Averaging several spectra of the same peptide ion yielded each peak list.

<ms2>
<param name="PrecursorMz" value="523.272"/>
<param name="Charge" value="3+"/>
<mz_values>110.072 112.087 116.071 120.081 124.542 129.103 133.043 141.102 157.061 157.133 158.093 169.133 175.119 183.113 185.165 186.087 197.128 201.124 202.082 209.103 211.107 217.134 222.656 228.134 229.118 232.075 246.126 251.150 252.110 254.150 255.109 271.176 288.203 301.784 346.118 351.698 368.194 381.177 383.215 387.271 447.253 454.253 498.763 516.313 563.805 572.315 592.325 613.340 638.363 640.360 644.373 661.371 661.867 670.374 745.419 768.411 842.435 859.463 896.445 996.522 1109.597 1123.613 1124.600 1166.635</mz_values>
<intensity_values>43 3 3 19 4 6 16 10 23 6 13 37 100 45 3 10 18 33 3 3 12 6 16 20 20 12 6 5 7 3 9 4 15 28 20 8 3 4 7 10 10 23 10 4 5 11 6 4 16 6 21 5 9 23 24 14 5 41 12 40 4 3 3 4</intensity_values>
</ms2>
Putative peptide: INAC[+57.0215]IHNTGAEVIR, probability 99%
PTMs: carbamidomethylation on C4
Formula: C65H110N22O21S
Cleavages seen: 10 of 13
Residues the ladder does not order: I1-N2, A3-C4, G9-A10
Peak labels: 175.119: y1, 288.203: y2, 387.271: y3, 516.313: y4, 644.373: y6, 745.419: y7, 859.463: y8, 996.522: y9, 498.763: y9²⁺, 1109.597: y10, 228.134: b2, 158.093: y1-NH3, 842.435: y8-NH3, 211.107: b2-NH3, 271.176: a3, 346.118: internal NAC[+57.0215], 110.072: immonium H, 112.087: immonium R-NH3, 133.043: immonium C(cam)

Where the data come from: The sample derives from Escherichia coli. Fragment ions were generated by HCD.